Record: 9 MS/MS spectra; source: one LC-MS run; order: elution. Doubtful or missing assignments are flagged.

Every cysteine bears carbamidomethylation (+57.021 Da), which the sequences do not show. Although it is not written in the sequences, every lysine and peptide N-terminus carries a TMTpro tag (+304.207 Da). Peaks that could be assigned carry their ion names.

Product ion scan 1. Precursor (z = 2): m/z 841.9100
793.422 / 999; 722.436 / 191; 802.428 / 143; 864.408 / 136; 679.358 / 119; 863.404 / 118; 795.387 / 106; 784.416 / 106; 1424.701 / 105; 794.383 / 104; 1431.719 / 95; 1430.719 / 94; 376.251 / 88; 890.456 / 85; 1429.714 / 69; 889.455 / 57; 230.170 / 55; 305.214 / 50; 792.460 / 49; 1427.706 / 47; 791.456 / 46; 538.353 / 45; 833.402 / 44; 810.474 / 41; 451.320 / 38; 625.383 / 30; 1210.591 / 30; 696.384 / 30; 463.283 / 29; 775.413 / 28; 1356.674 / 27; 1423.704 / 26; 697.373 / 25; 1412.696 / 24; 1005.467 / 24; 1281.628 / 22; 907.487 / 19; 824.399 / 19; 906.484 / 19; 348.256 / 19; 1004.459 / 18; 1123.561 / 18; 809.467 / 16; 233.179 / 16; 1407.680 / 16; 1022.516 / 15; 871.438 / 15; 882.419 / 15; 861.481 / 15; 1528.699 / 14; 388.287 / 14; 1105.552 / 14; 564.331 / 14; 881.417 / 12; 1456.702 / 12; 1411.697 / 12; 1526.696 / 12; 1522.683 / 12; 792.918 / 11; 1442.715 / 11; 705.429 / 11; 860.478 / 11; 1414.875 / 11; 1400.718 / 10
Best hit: no reliable match
Neutral mass: 1681.805 Da

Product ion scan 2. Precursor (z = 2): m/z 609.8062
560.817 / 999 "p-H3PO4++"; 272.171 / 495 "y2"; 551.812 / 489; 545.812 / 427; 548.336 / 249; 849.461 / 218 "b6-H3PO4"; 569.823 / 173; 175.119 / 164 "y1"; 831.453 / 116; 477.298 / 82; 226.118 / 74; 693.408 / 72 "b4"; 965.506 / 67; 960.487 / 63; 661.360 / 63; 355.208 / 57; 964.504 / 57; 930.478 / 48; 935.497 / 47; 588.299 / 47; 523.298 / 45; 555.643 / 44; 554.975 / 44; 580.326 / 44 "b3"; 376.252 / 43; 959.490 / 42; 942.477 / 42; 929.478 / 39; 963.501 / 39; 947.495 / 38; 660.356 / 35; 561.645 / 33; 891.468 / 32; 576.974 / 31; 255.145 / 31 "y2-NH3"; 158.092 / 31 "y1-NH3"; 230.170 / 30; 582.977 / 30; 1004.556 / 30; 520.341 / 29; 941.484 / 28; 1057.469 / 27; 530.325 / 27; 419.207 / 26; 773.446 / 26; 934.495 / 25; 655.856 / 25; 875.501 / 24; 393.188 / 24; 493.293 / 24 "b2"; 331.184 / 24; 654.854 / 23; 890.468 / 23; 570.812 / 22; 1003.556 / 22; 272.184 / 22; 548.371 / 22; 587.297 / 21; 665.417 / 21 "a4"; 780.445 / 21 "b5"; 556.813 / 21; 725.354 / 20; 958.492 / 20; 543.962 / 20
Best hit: STSLSS(ph)PR
Posterior probability: 0.99
Elemental formula: C41[13C]7H85N12[15N]2O20P; Calculated monoisotopic mass: 1217.5978 Da; Precursor mass error: +0.1 ppm; Share of listed intensity explained: 40%; Neutral mass: 1217.598 Da

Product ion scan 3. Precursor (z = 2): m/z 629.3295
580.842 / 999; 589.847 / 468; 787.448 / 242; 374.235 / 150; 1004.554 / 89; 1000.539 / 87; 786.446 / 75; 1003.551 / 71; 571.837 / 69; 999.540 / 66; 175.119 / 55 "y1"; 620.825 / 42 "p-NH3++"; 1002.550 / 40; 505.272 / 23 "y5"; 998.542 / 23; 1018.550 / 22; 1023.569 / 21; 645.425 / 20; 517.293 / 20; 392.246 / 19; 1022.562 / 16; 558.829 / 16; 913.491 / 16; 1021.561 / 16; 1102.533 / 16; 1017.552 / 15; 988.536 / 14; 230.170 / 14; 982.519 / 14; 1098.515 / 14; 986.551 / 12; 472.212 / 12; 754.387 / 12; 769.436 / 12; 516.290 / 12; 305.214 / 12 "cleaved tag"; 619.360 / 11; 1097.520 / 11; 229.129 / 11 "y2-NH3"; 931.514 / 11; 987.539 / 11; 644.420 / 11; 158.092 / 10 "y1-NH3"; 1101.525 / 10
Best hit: LPAS(ph)TSAAR
Posterior probability: 0.40
Could also be: something else 0.60
Neutral mass: 1256.644 Da

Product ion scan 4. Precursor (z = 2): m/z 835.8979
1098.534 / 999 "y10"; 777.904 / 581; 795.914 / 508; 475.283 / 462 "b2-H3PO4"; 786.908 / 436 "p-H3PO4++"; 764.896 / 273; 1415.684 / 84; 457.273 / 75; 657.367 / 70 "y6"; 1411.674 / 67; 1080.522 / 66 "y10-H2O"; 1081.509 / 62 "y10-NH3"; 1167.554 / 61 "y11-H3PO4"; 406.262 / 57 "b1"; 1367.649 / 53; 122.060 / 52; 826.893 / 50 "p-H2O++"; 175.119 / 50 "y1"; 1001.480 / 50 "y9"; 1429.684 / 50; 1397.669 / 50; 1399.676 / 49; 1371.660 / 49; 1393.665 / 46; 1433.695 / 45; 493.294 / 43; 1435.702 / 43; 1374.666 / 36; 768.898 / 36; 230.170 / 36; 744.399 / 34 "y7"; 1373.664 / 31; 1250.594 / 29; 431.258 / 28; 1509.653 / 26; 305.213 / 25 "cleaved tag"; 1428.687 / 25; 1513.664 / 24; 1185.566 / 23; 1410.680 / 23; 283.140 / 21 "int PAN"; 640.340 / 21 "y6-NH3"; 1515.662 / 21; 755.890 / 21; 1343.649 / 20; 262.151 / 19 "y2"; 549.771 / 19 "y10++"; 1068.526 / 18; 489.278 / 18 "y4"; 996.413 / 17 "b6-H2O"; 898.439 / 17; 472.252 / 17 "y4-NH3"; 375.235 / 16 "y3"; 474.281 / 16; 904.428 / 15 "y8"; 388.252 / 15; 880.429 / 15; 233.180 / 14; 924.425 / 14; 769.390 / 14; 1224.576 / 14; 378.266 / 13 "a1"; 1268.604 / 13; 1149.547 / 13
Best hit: TS(ph)PPCSPANLSR
Posterior probability: 0.98
Elemental formula: C60[13C]7H113N18[15N]2O25PS; Calculated monoisotopic mass: 1669.7820 Da; Precursor mass error: -0.4 ppm; Share of listed intensity explained: 50%; Neutral mass: 1669.781 Da

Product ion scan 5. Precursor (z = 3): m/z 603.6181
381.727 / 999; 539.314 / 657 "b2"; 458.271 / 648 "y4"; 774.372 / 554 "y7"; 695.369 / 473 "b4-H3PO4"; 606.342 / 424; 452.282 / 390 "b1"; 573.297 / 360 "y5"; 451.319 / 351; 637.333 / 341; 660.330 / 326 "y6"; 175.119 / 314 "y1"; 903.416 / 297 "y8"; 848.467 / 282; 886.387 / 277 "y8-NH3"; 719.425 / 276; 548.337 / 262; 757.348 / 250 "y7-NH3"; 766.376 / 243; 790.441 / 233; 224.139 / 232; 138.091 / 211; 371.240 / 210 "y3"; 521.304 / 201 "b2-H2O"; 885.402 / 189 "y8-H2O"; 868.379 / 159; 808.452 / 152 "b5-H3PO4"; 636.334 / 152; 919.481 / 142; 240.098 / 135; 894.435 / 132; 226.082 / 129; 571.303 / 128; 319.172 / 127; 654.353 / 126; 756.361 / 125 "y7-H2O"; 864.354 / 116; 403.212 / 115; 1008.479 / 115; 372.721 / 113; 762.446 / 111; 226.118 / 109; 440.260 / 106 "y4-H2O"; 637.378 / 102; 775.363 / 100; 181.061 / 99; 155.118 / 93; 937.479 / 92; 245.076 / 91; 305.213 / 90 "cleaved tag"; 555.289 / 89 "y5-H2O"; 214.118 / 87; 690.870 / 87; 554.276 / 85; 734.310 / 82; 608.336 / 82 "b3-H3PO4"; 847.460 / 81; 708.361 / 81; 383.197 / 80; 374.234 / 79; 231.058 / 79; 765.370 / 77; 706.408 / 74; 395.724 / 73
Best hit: FSS(ph)SIENSDSPVR
Posterior probability: 0.55
Could also be: FSSS(ph)IENSDSPVR 0.40
Neutral mass: 1807.832 Da

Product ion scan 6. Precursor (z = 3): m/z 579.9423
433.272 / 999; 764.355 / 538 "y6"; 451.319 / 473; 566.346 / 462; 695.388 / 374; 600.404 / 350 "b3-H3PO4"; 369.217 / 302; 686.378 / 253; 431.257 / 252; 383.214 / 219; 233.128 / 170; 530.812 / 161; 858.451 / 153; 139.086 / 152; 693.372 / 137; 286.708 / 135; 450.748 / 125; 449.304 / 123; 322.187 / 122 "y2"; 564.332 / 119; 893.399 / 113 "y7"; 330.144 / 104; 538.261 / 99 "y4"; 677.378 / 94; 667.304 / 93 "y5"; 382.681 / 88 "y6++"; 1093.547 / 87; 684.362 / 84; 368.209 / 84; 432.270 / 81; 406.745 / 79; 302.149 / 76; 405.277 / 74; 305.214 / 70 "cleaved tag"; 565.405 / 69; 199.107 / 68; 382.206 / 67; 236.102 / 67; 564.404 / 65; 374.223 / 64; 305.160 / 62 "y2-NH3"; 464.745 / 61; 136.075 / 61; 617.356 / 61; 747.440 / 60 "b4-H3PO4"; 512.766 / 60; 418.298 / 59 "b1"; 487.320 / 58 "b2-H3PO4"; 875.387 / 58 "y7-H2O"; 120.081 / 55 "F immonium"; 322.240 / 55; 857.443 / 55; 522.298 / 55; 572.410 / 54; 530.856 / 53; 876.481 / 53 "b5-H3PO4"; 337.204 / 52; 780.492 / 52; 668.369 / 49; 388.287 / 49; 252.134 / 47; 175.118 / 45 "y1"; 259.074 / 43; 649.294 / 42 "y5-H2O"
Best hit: LS(ph)LM(ox)EPESEFR
Posterior probability: 0.99
Elemental formula: C66[13C]7H118N15[15N]2O27PS; Calculated monoisotopic mass: 1736.8017 Da; Precursor mass error: +1.9 ppm; Share of listed intensity explained: 23%; Neutral mass: 1736.805 Da

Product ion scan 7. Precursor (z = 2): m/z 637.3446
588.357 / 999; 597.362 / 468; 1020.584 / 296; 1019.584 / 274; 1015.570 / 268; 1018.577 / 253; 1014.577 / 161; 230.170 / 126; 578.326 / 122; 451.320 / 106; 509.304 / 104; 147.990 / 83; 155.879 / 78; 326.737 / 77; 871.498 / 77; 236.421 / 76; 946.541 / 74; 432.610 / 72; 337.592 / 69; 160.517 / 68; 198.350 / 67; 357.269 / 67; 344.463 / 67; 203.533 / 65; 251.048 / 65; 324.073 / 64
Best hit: no peptide assigned
Neutral mass: 1272.675 Da

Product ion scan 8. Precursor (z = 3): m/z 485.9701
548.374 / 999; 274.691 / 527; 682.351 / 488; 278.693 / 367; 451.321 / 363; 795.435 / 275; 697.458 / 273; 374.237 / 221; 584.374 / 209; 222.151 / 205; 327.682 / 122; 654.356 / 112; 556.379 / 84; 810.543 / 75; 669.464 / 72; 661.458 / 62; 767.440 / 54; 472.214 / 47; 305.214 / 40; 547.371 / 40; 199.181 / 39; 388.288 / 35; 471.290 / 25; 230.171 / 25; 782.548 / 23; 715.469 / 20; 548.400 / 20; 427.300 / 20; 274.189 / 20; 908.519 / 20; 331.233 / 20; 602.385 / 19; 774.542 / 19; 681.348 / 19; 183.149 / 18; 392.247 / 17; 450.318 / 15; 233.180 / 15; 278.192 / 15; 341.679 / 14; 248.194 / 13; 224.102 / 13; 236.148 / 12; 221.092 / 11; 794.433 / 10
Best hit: unidentified
Neutral mass: 1454.888 Da

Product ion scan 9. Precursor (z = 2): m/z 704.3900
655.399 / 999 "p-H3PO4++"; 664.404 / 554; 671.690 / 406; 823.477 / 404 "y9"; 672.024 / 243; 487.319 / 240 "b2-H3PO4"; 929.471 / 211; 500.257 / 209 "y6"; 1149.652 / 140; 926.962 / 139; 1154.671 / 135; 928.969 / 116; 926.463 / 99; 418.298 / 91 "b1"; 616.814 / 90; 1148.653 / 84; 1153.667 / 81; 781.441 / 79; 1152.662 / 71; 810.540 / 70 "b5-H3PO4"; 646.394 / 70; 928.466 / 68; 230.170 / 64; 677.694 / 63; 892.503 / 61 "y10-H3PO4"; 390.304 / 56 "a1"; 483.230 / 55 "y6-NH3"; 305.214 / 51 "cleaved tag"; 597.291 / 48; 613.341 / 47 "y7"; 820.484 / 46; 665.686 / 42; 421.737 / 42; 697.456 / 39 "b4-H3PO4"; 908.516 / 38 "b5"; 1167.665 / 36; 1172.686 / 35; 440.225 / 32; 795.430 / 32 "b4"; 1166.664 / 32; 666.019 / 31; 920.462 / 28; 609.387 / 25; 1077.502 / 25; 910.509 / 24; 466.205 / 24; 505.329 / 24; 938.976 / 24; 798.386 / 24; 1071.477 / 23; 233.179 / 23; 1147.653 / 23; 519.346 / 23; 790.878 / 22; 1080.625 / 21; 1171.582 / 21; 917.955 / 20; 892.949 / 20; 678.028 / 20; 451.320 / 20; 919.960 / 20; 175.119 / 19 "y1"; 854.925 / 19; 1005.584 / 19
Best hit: LS(ph)PLLPGGGGR
Posterior probability: 0.99
Elemental formula: C53[13C]7H104N15[15N]2O19P; Calculated monoisotopic mass: 1406.7608 Da; Precursor mass error: +3.3 ppm; Share of listed intensity explained: 40%; Neutral mass: 1406.765 Da

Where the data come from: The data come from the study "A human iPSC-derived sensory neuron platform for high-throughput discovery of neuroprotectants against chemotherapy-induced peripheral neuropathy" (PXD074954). Species: Homo sapiens. Proteins were subjected to digestion with trypsin. MS2 spectra: HCD, acquired on Orbitrap Ascend.